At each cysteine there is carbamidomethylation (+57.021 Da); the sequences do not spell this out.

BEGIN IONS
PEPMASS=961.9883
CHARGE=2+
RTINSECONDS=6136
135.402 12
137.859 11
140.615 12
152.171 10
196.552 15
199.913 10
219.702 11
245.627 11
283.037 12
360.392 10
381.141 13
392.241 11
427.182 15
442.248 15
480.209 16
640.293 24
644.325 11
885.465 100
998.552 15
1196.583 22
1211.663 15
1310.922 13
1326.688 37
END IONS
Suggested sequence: VEGPDVDVNLPEANIDVK (60%)
Observed mass: 1921.962 Da
Ion assignments: 885.465 [y8], 998.552 [y9 +L], 1211.663 [y11 +VN], 1326.688 [y12 +D], 480.209 [b5-18], 427.182 [PDVD internal], 640.293 [PDVDVN internal]

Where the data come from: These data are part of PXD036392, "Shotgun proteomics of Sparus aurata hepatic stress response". The sample material stems from Sparus aurata. Recorded for this sample: material: liver; trial: overcrowding; time: 54 days. Enzyme used for proteolysis: trypsin. Spectra from Q Exactive.